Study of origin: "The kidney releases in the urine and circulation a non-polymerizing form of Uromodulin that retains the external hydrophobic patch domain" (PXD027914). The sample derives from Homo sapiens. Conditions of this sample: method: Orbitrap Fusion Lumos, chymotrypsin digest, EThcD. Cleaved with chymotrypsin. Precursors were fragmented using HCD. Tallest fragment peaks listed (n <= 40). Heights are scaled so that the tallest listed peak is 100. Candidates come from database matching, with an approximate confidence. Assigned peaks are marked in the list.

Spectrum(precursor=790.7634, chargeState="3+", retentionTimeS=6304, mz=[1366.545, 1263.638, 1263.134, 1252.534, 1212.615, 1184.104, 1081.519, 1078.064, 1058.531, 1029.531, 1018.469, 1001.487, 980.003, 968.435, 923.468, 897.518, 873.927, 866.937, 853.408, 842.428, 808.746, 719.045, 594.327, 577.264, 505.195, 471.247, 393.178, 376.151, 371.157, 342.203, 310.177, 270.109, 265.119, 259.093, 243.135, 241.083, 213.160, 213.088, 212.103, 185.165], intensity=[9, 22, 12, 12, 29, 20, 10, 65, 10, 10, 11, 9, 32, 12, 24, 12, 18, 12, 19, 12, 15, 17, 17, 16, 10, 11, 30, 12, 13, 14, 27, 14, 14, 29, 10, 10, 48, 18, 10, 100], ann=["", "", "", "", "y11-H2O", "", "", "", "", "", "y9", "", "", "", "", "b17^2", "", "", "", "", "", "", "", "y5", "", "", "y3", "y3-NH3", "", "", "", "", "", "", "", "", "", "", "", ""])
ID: KLSSPAVITDKVIPAC[Carbamidomethyl]LPSPNY (prob. 60%); else other (prob. 40%)
Precursor neutral mass: 2369.268 Da
Another precursor seems to contribute: VIEEYTGPDPVLVGRLHSDIDSGDGNIKY/4 at m/z 790.40, with 213.160 = b2, 310.177 = y2, 342.203 = b3, 471.247 = b4, 594.327 = y5, 853.408 = y8, 968.435 = y9, 1081.519 = y10